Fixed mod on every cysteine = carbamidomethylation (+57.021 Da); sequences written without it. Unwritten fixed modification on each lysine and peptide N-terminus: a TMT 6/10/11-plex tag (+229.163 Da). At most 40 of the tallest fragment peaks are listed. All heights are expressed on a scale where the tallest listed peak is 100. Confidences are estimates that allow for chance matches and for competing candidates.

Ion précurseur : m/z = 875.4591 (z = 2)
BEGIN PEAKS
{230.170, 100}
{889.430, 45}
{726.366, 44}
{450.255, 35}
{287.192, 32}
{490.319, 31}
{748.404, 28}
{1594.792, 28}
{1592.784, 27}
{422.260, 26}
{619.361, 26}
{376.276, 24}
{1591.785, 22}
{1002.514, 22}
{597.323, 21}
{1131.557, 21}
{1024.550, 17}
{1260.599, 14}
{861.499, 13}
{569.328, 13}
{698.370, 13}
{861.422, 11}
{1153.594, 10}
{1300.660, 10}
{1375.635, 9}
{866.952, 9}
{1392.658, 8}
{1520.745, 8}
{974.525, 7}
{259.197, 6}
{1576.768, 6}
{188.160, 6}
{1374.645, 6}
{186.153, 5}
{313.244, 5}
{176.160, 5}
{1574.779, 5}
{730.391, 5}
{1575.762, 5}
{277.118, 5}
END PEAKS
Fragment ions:
  376.276 y1
  490.319 y2
  619.361 y3
  748.404 y4
  1024.550 y6
  1153.594 y7
  1300.660 y8
  287.192 b1
  450.255 b2
  597.323 b3
  726.366 b4
  889.430 b5
  1002.514 b6
  1131.557 b7
  1260.599 b8
  1374.645 b9
  730.391 y4-H2O
  259.197 a1
  422.260 a2
  569.328 a3
  698.370 a4
  974.525 a6
  866.952 prec-NH3++
  277.118 FE internal
  230.170 cleaved tag
Best match: GYFEYIEENK
Chance of being right: 99%
Modified residues: only the fixed ones; Error: +0.5 ppm; Matched intensity: 78%; Cleavages seen: 9 of 9; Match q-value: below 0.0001; Species: Rattus norvegicus

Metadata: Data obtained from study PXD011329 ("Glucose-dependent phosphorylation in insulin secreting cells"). The specimen is from Rattus norvegicus. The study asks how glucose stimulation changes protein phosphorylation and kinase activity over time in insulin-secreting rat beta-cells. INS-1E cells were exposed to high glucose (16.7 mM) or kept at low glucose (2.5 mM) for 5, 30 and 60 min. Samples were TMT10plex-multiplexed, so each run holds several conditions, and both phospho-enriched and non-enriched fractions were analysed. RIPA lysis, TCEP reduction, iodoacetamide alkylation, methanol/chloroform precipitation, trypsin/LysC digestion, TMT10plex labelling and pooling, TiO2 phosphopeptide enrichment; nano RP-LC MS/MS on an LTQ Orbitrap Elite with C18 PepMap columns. Experimental condition: strain: INS-1E; material: cell lysate; medium: Krebs-Ringer bicarbonate HEPES buffer; multiplexed conditions: high glucose 16.7 mM and low glucose 2.5 mM at 5, 30 and 60 min. Enzymatic digestion was performed using trypsin. The mass spectrometer was LTQ Orbitrap Elite.